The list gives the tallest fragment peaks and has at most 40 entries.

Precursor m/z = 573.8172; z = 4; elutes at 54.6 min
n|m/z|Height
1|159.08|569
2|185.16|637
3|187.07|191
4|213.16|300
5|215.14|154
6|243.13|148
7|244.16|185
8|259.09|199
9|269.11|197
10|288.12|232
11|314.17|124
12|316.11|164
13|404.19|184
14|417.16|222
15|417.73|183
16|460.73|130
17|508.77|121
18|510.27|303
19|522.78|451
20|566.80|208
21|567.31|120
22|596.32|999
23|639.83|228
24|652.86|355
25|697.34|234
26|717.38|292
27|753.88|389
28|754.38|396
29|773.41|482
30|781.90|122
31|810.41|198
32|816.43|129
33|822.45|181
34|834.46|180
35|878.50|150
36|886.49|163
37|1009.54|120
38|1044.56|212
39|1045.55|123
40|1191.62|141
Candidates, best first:
* (pyro)-QRDISHSIVLPAAVSSAHPVPK (90%)
Mods: cyclisation to pyroglutamate on the N-terminus
Theoretical neutral mass: 2291.2386 Da
Error: +0.5 ppm
Intensity explained: 12%
Cleavages seen: 6 of 21
Protein: Methionine aminopeptidase 1D, mitochondrial (METAP1D, Q6UB28)
Order not shown by the fragments: Q1-S7, P11-V14, S15-V20, P21-K22
Peak identities:
y(2) 244.16
b(7)^2+ 404.19
b(8)^2+ 460.73
b(9)^2+ 510.27
b(10)^2+ 566.80
y(8) 822.45
Likely co-fragmented peptide: TGEEIFGTIGMRPNAK (3+), giving b(2) 159.08, b(3) 288.12, b(4) 417.16, y(7) 773.41, y(8) 886.49, y(10) 1044.56, y(11) 1191.62

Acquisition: Sample source (organism): Homo sapiens. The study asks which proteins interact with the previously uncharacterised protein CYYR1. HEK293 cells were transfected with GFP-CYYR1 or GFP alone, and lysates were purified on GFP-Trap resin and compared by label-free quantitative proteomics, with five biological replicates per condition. Digestion protease: trypsin. Instrument and fragmentation method: Q Exactive HF-X, HCD.